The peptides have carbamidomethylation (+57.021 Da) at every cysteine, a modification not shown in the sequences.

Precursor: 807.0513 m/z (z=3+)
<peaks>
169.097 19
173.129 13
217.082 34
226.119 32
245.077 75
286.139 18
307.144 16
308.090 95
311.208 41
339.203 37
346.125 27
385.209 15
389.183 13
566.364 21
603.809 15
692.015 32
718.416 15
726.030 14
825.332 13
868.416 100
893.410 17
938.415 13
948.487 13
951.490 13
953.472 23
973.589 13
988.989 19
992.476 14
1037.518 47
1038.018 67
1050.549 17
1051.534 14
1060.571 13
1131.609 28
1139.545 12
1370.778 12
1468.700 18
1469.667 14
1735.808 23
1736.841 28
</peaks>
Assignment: DETPAGLPAVAEEFVEDKDVCK [fairly high]
Elemental formula: C104H163N25O39S | Error: +2.5 ppm | Bond coverage: 10 of 21 | Source protein: Albumin (ALB, P49065) | Peptide ends: one end was not made by the enzyme | Order taken from the database: D1-E2, G6-L7, P8-V10, A11-E13, E16-V20, C21-K22
Assignments:
- 169.10: internal PA
- 217.08: a2
- 226.12: internal PAG
- 245.08: b2
- 307.14: y2
- 339.20: internal PAGL
- 346.13: b3
- 389.18: y3-NH3
- 692.02: y19³⁺
- 868.42: y15²⁺
- 893.41: y7
- 951.49: b10
- 953.47: y17²⁺
- 988.99: y18²⁺
- 992.48: y8
- 1037.52: y19²⁺
- 1038.02: y19²⁺ 13C
- 1139.55: y9
- 1735.81: y15

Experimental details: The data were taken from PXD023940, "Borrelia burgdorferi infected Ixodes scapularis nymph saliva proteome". Sample details: organism: Ixodes scapularis; material: saliva. The sample was digested using trypsin. The measurements were made on Q Exactive.